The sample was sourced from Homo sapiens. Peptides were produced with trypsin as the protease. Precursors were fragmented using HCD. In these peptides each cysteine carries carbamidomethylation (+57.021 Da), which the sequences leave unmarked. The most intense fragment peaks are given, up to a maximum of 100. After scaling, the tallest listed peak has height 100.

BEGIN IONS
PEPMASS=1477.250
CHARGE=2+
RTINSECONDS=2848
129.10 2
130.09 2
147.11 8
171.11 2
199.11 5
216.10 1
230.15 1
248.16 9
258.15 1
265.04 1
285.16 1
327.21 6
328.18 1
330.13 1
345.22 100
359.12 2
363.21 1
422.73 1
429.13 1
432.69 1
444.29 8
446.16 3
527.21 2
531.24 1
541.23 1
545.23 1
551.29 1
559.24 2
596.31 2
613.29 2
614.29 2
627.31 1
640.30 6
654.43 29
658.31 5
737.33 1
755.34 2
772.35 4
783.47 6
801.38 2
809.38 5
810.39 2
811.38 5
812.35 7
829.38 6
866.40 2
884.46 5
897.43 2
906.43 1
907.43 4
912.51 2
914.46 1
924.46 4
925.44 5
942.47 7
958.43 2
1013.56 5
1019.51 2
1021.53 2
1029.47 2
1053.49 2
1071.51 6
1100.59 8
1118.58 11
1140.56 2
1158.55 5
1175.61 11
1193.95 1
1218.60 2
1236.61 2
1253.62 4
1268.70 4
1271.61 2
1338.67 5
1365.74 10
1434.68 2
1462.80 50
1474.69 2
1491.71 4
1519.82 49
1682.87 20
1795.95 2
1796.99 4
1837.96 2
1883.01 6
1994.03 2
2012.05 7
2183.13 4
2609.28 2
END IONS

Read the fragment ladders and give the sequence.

The precursor ion at m/z 1477.250 carries charge 2+, so its neutral mass is 2952.485 Da.

y series | from C-terminus | start H2O + H+ (19.018):
y1 147.11: +128.09 = K
y2 248.16: +101.05 = T
y3 345.22: +97.06 = P
y4 444.29: +99.07 = V
y6 654.43: +210.14 = a gap that could be L/I + P
y7 783.47: +129.04 = E
y8 912.51: +129.04 = E
y9 1013.56: +101.05 = T
y10 1100.59: +87.03 = S
y? 1268.70: +168.11 = an open gap
y? 1365.74: +97.04 = P
y? 1462.80: +97.06 = P
y? 1519.82: +57.02 = G
y? 1682.87: +163.05 = Y
y? 1795.95: +113.08 = L/I
Last y -> MH+ (whole peptide): 1157.54 = an open gap

b series, reading in from the N-terminus, initial value a proton (1.007):
b? 559.24: +558.23 = an open gap
b? 658.31: +99.07 = V
b? 772.35: +114.04 = N
b? 829.38: +57.03 = G
b? 942.47: +113.09 = L/I
b? 1071.51: +129.04 = tentatively E
b? 1158.55: +87.04 = S
b? 1491.71: +333.16 = a gap that could be F + W
b? 2609.28: +1117.57 = an open gap
Last b ion to MH+ minus water: 326.20 = an open gap

These steps get as far as [558.23 Da]VNGL[129.04 Da]SLYGPP[168.11 Da]STEE[210.14 Da]VPTK, leaving the gaps open. L is written for L/I.

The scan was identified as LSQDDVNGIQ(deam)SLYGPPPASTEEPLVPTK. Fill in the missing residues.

LSQDD weighs 558.229, for the gap of 558.23.
Q(deam) weighs 129.043, for the gap of 129.04.
PA weighs 168.090, for the gap of 168.11.
PL weighs 210.137, for the gap of 210.14.
Peptide mass: 2952.460 Da (calculated).

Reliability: very high
Fragment assignments:
- y1-H2O, 129.10
- y1-NH3, 130.09
- y1, 147.11
- int(GI), 171.11
- int(PT), 199.11
- int(SQ), 216.10
- y2-H2O, 230.15
- y2, 248.16
- int(NGI), 285.16
- y3-H2O, 327.21
- int(DDV), 330.13
- y3, 345.22
- int(QDD), 359.12
- int(PPPA), 363.21
- y4, 444.29
- int(SQDD), 446.16
- a5, 531.24
- b5-H2O, 541.23
- int(PPPAST), 551.29
- b5, 559.24
- b6-H2O, 640.30
- y6, 654.43
- b6, 658.31
- b7-NH3, 755.34
- b7, 772.35
- y7, 783.47
- a8, 801.38
- b8-H2O, 811.38
- b8-NH3, 812.35
- b8, 829.38
- y8, 912.51
- b9-H2O, 924.46
- b9-NH3, 925.44
- b9, 942.47
- y9, 1013.56
- b10-H2O, 1053.49
- b10, 1071.51
- y10, 1100.59
- b11, 1158.55
- b12-H2O, 1253.62
- y12, 1268.70
- b12, 1271.61
- y13, 1365.74
- b13, 1434.68
- y14, 1462.80
- b14-NH3, 1474.69
- b14, 1491.71
- y15, 1519.82
- y16, 1682.87
- y17, 1795.95
- y18, 1883.01
- y19-H2O, 1994.03
- y19, 2012.05
- b25, 2609.28